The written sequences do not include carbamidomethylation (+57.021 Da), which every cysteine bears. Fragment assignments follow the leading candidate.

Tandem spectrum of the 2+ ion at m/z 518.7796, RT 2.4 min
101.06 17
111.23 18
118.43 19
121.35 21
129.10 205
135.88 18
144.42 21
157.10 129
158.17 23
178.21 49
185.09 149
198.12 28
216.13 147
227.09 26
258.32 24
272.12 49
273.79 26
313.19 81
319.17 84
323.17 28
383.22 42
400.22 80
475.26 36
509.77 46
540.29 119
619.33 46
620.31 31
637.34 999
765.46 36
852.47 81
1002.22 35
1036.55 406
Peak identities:
- y5, 540.29
- y6 +P, 637.34
- y6^2+, 319.17
- y7^2+ +K, 383.22
- y8 +S, 852.47
- y9^2+ +P, 475.26
- b2 +SP, 185.09
- b3 +S, 272.12
- b4 +K, 400.22
- y6-NH3, 620.31
- a2, 157.10
- p-H2O^2+, 509.77
- p, 1036.55
- internal SK-H2O, 198.12
- internal SK, 216.13
- internal PSK, 313.19
Leading candidate: SPSKPPGPNR
P(correct): 0.99
Formula: C44H73N15O14 | Calculated mass: 1035.5461 Da | Error: -1.4 ppm | Share of listed intensity explained: 80% | Bond coverage: 5 of 9 | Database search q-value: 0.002 | Neutral mass: 1035.545 Da | Stretches of unproven order: P6-R10

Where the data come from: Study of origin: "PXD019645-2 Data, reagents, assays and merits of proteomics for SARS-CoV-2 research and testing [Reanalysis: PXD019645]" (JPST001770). The protein sample was treated with trypsin for digestion. Data acquired on Orbitrap Fusion Lumos.